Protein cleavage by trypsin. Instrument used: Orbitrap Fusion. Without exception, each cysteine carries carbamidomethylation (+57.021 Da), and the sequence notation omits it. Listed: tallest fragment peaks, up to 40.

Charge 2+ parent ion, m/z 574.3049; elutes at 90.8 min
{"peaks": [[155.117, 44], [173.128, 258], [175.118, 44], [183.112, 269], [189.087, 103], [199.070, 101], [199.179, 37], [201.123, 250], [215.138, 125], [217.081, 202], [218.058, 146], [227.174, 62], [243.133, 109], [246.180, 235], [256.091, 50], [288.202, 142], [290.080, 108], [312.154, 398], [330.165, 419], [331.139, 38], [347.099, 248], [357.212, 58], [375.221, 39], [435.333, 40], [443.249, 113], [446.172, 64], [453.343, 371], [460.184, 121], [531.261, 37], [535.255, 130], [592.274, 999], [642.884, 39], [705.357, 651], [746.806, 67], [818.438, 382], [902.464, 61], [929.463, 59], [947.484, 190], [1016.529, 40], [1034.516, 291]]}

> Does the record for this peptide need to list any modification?
None to report.

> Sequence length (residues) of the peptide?
A total of 10 residues.

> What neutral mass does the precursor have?
(m/z − 1.00728) × 2 = 1146.595 Da.

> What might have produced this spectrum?
LSELLGCEVK (very strong)

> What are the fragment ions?
173.128 is a2; 183.112 is b2-H2O; 189.087 is internal SE-CO; 199.070 is internal SE-H2O; 199.179 is internal LL-CO; 201.123 is b2; 215.138 is internal EL-CO; 217.081 is internal SE; 218.058 is internal GC; 227.174 is internal LL; 243.133 is internal EL; 246.180 is y2; 290.080 is internal CE; 312.154 is b3-H2O; 330.165 is b3; 347.099 is internal GCE; 357.212 is y3-H2O; 375.221 is y3; 443.249 is b4; 446.172 is internal GCEV; 460.184 is internal LGCE; 535.255 is y4; 592.274 is y5; 705.357 is y6; 818.438 is y7; 947.484 is y8; 1034.516 is y9

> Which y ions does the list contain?
y2, y3, y4, y5, y6, y7, y8 and y9.

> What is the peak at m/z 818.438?
Peak at m/z 818.438, assigned y7: the last 7 residues (LLGCEVK), charge 1+.